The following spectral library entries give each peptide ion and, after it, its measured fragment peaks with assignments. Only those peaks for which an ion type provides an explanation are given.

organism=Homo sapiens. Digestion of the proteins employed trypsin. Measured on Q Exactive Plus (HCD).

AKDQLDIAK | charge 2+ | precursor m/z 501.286
    101.071 3 imm(Q)
    129.102 100 y1-H2O
    130.086 15 y1-NH3
    147.113 21 y1
    183.112 3 b2-NH3
    200.139 6 b2
    201.124 2 y2-NH3
    218.150 7 y2
    271.175 2 y5-H2O^2
    331.234 5 y3
    428.256 2 y4-H2O
    446.260 4 y4
    465.769 4 y8^2
    492.284 3 precursor-H2O^2
    559.347 2 y5
    670.373 3 y6-NH3
    671.339 2 b6
    687.405 3 y6
    784.413 2 b7
    802.430 15 y7
How sure: 0.99

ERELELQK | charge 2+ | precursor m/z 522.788
    101.071 26 imm(Q)
    102.055 12 a1
    129.102 58 y1-H2O
    130.086 32 y1-NH3
    147.113 40 y1
    215.139 2 internal-EL-CO
    225.123 4 internal-EL-H2O
    242.149 8 internal-LQ
    243.133 3 internal-EL
    257.160 15 y2-H2O
    258.144 26 y2-NH3
    269.124 4 b2-NH3
    275.171 8 y2
    286.151 5 b2
    329.162 3 b5^2
    385.706 2 b6^2
    387.198 3 a3
    388.254 9 y3
    398.166 2 b3-NH3
    415.193 5 b3
    449.749 3 y7-NH3^2
    458.266 9 y7^2
    500.283 5 a4
    510.266 5 b4-H2O
    513.783 11 precursor-H2O^2
    514.276 16 precursor-NH3^2
    517.298 2 y4
    528.277 14 b4
    629.325 9 a5
    639.308 11 b5-H2O
    640.297 5 b5-NH3
    657.319 100 b5
    741.414 2 y6-H2O
    742.407 21 a6
    752.393 8 b6-H2O
    759.423 2 y6
    770.403 57 b6
    870.466 15 a7
    880.455 5 b7-H2O
    881.441 6 b7-NH3
    898.462 37 b7
How sure: 0.99

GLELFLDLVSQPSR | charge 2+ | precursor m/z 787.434
    102.055 11 imm(E)
    112.087 3 imm(R-NH3)
    120.081 44 imm(F)
    143.118 70 a2
    171.113 100 b2
    175.119 23 y1
    201.123 9 internal-LD-CO
    213.160 4 internal-LV
    215.139 11 internal-LE-CO
    229.118 6 internal-LD
    233.164 22 internal-LF-CO
    243.133 22 internal-LE
    245.126 4 y2-NH3
    261.160 19 internal-LF
    272.160 3 a3
    300.155 81 b3
    341.191 4 y3-H2O
    342.175 21 y3-NH3
    356.216 4 internal-LEL
    359.203 82 y3
    372.191 9 internal-ELF-H2O
    376.187 11 internal-FLD
    385.244 8 a4
    390.202 6 internal-ELF
    413.240 22 b4
    469.251 5 y4-H2O
    470.240 6 y4-NH3
    487.261 22 y4
    489.271 9 internal-LFLD
    532.314 11 a5
    542.293 6 b5-H2O
    560.305 12 b5
    574.294 97 y5
    673.362 65 y6
    770.405 5 b7-H2O
    901.473 99 y8
    1014.557 95 y9
    1143.607 4 y10-H2O
    1161.625 75 y10
    1274.717 18 y11
    1403.750 7 y12
How sure: 0.99

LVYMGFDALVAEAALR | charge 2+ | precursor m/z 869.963
    102.055 5 imm(E)
    104.053 5 imm(M)
    120.081 33 imm(F)
    136.076 75 imm(Y)
    171.112 6 internal-VA
    175.119 33 y1
    185.129 6 internal-AL
    185.165 57 a2
    213.159 72 b2
    263.139 6 internal-VY
    267.116 22 internal-YM-CO
    288.202 7 y2
    295.110 13 internal-YM
    300.155 5 internal-DAL
    352.130 13 internal-YMG
    359.239 7 y3
    376.222 37 b3
    430.277 19 y4
    451.164 7 internal-MGFD
    559.322 12 y5
    630.357 39 y6
    729.425 42 y7
    842.511 30 y8
    913.545 40 y9
    1028.573 45 y10
    1175.650 26 y11
    1232.665 100 y12
    1363.706 32 y13
    1526.778 21 y14
How sure: 0.99